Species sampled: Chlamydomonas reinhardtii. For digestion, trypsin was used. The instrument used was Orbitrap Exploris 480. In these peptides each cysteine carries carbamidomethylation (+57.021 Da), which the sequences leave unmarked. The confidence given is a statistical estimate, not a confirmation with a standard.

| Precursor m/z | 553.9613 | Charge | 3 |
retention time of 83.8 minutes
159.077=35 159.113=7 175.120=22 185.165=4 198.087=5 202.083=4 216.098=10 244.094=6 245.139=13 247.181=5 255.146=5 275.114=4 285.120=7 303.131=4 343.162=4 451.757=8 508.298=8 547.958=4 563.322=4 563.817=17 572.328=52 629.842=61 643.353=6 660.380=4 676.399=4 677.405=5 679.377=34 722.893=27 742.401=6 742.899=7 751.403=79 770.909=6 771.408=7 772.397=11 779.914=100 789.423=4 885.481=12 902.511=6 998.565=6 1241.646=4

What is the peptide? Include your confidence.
{"TGGSVDQLLEEVTRR": "99%"}

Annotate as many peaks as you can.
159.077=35 [b2] 159.113=7 [?] 175.120=22 [y1] 185.165=4 [?] 198.087=5 [b3-H2O] 202.083=4 [int(GGS)] 216.098=10 [b3] 244.094=6 [int(DQ)] 245.139=13 [?] 247.181=5 [?] 255.146=5 [?] 275.114=4 [?] 285.120=7 [b4-H2O] 303.131=4 [b4] 343.162=4 [int(VDQ)] 451.757=8 [y7²⁺] 508.298=8 [y8²⁺] 547.958=4 [p-H2O³⁺] 563.322=4 [y9-H2O²⁺] 563.817=17 [y9-NH3²⁺] 572.328=52 [y9²⁺] 629.842=61 [y10²⁺] 643.353=6 [y5-NH3] 660.380=4 [y5] 676.399=4 [?] 677.405=5 [?] 679.377=34 [y11²⁺] 722.893=27 [y12²⁺] 742.401=6 [y13-H2O²⁺] 742.899=7 [y13-H2O²⁺ isotope] 751.403=79 [y13²⁺] 770.909=6 [y14-H2O²⁺] 771.408=7 [y6-H2O] 772.397=11 [y6-NH3] 779.914=100 [y14²⁺] 789.423=4 [y6] 885.481=12 [y7-NH3] 902.511=6 [y7] 998.565=6 [y8-NH3] 1241.646=4 [y10-NH3]

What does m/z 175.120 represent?
The identity of the m/z 175.120 peak is y1: the last residue (R), charge 1+.

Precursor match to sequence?
The calculated m/z is 553.9602, so the error is +2.0 ppm.

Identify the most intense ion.
Peak at m/z 779.914, assigned y14²⁺: the last 14 residues (GGSVDQLLEEVTRR), charge 2+.